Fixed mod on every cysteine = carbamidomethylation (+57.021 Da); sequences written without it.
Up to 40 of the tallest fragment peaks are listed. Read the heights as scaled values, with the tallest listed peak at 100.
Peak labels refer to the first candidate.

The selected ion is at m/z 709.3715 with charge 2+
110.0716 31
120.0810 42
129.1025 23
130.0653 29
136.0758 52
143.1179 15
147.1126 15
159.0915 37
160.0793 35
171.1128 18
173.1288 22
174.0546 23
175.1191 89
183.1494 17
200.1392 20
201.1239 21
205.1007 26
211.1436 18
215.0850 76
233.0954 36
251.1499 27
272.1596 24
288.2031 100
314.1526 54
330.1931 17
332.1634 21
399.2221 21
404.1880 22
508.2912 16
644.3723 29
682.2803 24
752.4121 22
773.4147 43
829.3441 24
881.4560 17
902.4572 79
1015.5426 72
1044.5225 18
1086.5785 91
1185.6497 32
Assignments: 175.1191 = y1 | 288.2031 = y2 | 644.3723 = y5 | 773.4147 = y6 | 902.4572 = y7 | 1015.5426 = y8 | 1086.5785 = y9 | 1185.6497 = y10 | 233.0954 = b2 | 332.1634 = b3 | 215.0850 = b2-18 | 314.1526 = b3-18 | 205.1007 = a2 | 143.1179 = int(VA-28) | 171.1128 = int(VA) | 173.1288 = int(TV-28) | 201.1239 = int(TV) | 272.1596 = int(TVA)
Sequence: MTVALEELQDLR (99%)
Mods: none; Chemical formula: C60H104N16O21S; Monoisotopic mass: 1416.7283 Da; Precursor mass error: +0.1 ppm; Share of listed intensity explained: 61%; Bond coverage: 8 of 11; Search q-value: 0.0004; Precursor neutral mass: 1416.728 Da

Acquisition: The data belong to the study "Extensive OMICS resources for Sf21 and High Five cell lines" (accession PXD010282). Species in the dataset: Spodoptera frugiperda and Trichoplusia ni. Sample conditions: strain: Sf21; material: cells; extract: tryptic peptides, high pH reversed-phase prefractionated; method: MaxQuant Andromeda peak list, HCD FTMS. The peptides result from digestion with trypsin. Multiply charged fragments may be listed at their singly charged m/z, since the data were charge-deconvoluted.